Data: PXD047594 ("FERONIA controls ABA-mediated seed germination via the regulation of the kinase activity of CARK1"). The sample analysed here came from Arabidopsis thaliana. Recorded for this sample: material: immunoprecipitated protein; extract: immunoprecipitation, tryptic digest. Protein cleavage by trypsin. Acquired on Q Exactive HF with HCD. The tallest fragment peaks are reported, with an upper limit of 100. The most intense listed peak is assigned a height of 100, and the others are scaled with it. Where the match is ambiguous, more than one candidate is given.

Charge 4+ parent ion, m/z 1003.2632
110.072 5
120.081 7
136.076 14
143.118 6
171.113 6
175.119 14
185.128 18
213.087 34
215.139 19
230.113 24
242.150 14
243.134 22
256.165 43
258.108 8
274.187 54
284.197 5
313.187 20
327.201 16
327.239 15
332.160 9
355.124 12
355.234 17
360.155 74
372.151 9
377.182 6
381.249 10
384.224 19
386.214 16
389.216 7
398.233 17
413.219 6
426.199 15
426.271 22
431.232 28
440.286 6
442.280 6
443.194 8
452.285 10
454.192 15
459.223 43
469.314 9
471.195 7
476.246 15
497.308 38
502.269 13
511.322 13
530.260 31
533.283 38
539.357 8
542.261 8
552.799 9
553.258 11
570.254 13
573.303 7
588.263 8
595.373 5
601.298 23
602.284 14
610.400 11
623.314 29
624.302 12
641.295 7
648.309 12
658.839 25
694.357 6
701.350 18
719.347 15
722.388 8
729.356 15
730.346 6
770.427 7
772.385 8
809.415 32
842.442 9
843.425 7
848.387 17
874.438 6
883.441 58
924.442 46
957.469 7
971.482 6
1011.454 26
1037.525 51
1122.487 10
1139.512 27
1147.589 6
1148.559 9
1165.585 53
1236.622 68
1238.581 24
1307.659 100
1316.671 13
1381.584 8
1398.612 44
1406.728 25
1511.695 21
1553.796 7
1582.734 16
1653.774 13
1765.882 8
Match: QENVVALLGYC(cam)VDGPLRVLAYEYAPN(deam)GSLHDILHGR, probability 0.85; else another sequence or form, probability 0.15
Monoisotopic mass: 4009.0156 Da
Precursor error: +2.0 ppm
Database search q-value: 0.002
Protein: Receptor-like cytoplasmic kinase 1 (CARK1, Q9LUT0)
Residues: 121-156
Protein's organism: Arabidopsis thaliana
Neutral mass: 4009.024 Da
Order not shown by the fragments: Q1-E2, A6-L19, A20-Y23, P25-N26, G27-D31, I32-G35
Annotation:
H immonium: 110.072
Y immonium: 136.076
y1: 175.119
a2: 230.113
b2: 258.108
b3-NH3: 355.124
b3: 372.151
b4-NH3: 454.192
y10++: 552.799
b5-NH3: 553.258
y5: 595.373
b6-H2O: 623.314
b6-NH3: 624.302
y12++: 658.839
y13++: 694.357
y17++: 957.469
y31+++: 1147.589
y12: 1316.671